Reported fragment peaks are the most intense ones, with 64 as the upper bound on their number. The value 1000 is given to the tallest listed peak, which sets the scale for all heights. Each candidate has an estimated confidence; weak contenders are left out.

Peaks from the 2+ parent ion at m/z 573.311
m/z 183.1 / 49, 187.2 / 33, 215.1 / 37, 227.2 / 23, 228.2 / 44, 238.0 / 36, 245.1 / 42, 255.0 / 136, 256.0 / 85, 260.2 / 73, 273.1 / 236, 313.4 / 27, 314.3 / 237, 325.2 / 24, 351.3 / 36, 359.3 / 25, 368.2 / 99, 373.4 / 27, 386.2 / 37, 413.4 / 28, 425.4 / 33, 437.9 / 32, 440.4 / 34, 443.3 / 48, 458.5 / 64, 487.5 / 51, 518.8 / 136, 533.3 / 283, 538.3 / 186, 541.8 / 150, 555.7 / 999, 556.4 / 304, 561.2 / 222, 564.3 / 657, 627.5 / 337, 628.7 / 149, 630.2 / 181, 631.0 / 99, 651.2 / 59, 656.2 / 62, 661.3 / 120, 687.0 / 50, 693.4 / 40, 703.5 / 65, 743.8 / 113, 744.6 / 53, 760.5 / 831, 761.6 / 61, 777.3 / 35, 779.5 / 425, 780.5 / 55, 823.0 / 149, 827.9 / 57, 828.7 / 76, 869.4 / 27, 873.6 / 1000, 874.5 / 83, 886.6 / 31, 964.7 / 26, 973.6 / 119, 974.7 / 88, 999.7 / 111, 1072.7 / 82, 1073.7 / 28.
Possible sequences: {"(+57.02)-NTLGNTDIIK": "80%"}
Measured neutral mass: 1144.607 Da
Peaks accounted for: 245.1 a2, 255.0 b2-H2O, 260.2 y2, 273.1 b2, 368.2 b3-H2O, 373.4 y3, 386.2 b3, 425.4 b4-H2O, 443.3 b4, 564.3 prec-H2O 2+, 703.5 y6, 760.5 y7, 761.6 y7 isotope, 869.4 b8-NH3, 873.6 y8, 874.5 y8 isotope, 886.6 b8, 999.7 b9

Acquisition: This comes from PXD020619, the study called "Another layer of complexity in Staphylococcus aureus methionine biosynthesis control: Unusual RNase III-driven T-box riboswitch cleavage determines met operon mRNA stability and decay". This sample is of Staphylococcus aureus subsp. aureus str. Newman origin. The sample: strain: Newman; material: cells; medium: chemically defined medium without methionine; treatment: methionine addition after methionine deprivation; dose: 10 mM methionine. Proteins were cut into peptides with trypsin. Expect fragment mass errors of up to 0.5 m/z.